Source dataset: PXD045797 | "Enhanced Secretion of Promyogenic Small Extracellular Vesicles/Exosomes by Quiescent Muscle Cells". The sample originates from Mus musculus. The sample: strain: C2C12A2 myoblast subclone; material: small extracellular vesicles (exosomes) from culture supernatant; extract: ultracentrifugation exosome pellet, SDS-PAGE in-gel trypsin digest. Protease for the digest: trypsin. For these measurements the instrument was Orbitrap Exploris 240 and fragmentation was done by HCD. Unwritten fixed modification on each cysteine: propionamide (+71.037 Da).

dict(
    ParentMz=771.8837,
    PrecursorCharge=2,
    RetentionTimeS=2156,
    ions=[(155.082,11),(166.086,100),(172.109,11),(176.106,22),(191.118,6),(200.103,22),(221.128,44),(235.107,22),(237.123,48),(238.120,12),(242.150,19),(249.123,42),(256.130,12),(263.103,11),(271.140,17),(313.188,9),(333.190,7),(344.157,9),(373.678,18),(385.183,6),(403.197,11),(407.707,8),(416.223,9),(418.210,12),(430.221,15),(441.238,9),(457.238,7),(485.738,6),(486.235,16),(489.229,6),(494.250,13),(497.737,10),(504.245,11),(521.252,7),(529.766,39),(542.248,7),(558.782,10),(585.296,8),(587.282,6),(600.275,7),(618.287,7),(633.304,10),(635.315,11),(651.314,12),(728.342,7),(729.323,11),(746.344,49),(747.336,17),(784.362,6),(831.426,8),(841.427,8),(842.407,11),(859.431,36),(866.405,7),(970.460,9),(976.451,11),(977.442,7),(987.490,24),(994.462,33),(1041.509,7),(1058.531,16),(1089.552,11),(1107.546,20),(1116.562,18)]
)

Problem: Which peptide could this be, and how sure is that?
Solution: FTPGTFTNQIQAAF
How sure: very high

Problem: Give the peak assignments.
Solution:
mz,ion
166.09,y1+
221.13,a2+
237.12,y2+
238.12,int. TPG-H2O
249.12,b2+
256.13,int. TPG
271.14,int. QAA
313.19,int. IQA
344.16,int. TNQ
385.18,b4-H2O+
403.20,b4+
418.21,y4-H2O+
457.24,int. TNQI
486.24,b5-H2O+
504.25,b5+
618.29,int. PGTFTN
633.30,b6-H2O+
651.31,b6+
866.41,b8+
976.45,b9-H2O+
977.44,b9-NH3+
994.46,b9+
1107.55,b10+

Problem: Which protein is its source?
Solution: Small ribosomal subunit protein uS2 (Rpsa, P14206), residues 103 to 116.

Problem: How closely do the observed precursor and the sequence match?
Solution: Theoretical m/z = 771.8830, thus error = +0.9 ppm.